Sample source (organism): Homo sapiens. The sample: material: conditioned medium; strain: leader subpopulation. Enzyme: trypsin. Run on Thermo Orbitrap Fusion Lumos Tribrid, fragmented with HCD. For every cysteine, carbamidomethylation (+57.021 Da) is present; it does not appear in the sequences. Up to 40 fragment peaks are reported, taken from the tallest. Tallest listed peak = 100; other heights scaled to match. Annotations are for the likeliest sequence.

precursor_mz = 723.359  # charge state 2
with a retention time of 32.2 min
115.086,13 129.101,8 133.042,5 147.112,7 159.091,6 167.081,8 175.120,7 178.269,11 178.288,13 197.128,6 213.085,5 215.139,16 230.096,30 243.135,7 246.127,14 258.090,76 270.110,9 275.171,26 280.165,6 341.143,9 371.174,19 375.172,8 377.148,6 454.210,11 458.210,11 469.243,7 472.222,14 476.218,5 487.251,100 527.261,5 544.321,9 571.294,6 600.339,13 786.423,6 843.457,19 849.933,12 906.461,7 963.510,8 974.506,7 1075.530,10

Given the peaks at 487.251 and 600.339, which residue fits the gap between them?
gap=113.088; residue=leucine or isoleucine (L/I); residue mass=113.084

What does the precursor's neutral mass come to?
First m/z − 1.00728, then × 2: 1444.703 Da.

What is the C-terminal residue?
K (lysine).

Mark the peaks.
147.112	y1+
275.171	y3+
487.251	y5+
600.339	y6+
843.457	y9+
258.090	b2+
371.174	b3+
472.222	b4+
129.101	y1-H2O+
469.243	y5-H2O+
454.210	b4-H2O+
230.096	a2+
197.128	internal-IT-H2O
213.085	internal-PD
215.139	internal-IT
270.110	internal-PDG
341.143	internal-PDGA
375.172	internal-CIT
377.148	internal-TMGS
133.042	immonium C(cam)

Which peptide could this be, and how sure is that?
#1 PCITMGSVIPDGAK 0.99

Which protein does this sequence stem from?
Protein jagged-1 (JAG1, P78504), residues 862 to 875.

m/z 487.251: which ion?
What appears at m/z 487.251 is y5+, namely the last 5 residues (PDGAK), charge 1+.

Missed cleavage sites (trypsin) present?
Zero.

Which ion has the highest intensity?
The peak at m/z 487.251 is y5+: the last 5 residues (PDGAK), charge 1+.